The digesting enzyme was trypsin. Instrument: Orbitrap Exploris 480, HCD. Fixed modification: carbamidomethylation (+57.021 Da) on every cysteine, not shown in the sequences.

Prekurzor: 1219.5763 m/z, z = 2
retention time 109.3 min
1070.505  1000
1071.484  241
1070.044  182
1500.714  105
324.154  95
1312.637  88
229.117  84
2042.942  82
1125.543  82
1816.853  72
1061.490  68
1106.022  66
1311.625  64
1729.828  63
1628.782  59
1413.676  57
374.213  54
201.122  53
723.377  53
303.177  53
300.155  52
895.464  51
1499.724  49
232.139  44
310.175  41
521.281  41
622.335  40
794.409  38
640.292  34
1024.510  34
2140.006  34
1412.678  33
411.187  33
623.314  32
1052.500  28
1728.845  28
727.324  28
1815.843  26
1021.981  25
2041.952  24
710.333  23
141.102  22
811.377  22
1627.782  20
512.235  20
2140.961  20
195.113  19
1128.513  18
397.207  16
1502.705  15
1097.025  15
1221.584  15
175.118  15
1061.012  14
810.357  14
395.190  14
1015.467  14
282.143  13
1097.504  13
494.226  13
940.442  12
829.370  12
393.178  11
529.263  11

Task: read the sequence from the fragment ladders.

From precursor m/z 1219.5763 and charge 2+, the neutral mass comes to 2437.138 Da.

From a start of water plus a proton (19.018), the y ions read from the C-terminal end:
y1 175.118: +156.100 = R
y2 232.139: +57.021 = G
y3 303.177: +71.038 = A
y4 374.213: +71.036 = A
y5 521.281: +147.068 = F
y6 622.335: +101.054 = T
y7 723.377: +101.042 = T
y8 794.409: +71.032 = A
y9 895.464: +101.055 = T
y10 1024.510: +129.046 = E
y11 1125.543: +101.033 = T
y12 1311.625: +186.082 = W
y13 1412.678: +101.053 = T
y14 1499.724: +87.046 = S
y15 1627.782: +128.058 = Q
y16 1728.845: +101.063 = T
Delta mass, final y ion to intact peptide (MH+): 709.30 = a gap, left open

b ions, from the N-terminus, starting at a proton (1.007):
b2 229.117: +228.110 = maybe D + L/I, or E + V, or M + P; order not shown
b3 300.155: +71.038 = A
b4 397.207: +97.052 = P
b6 623.314: +226.107 = maybe E + P; order not shown
b7 710.333: +87.019 = S
b8 811.377: +101.044 = T

Reading, N- to C-terminus: [228.110 Da]AP[226.107 Da]STQSTWTETATTFAAGR (unresolved stretches are given as masses).

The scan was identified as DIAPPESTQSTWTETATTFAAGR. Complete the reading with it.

DI weighs 228.111, for the gap of 228.110.
PE weighs 226.095, for the gap of 226.107.
Calculated mass 2437.140 Da; observed 2437.138 Da.

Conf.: 99%
Assigned peaks: {"y1": 175.118, "a2": 201.122, "b2": 229.117, "y2": 232.139, "b3-H2O": 282.143, "b3": 300.155, "y3": 303.177, "int PPE": 324.154, "y4": 374.213, "int APPE": 395.190, "b4": 397.207, "int PPES": 411.187, "int PPEST": 512.235, "y5": 521.281, "y6": 622.335, "b6": 623.314, "int PPESTQ": 640.292, "b7": 710.333, "y7": 723.377, "y8": 794.409, "b8": 811.377, "y9": 895.464, "y10": 1024.510, "y20-H2O++": 1061.012, "y20-NH3++": 1061.490, "y21-NH3++": 1097.025, "y11": 1125.543, "y12": 1311.625, "y12 isotope": 1312.637, "y13": 1412.678, "y14": 1499.724, "y15": 1627.782, "y16": 1728.845, "y17": 1815.843, "b17": 1816.853, "y19": 2041.952}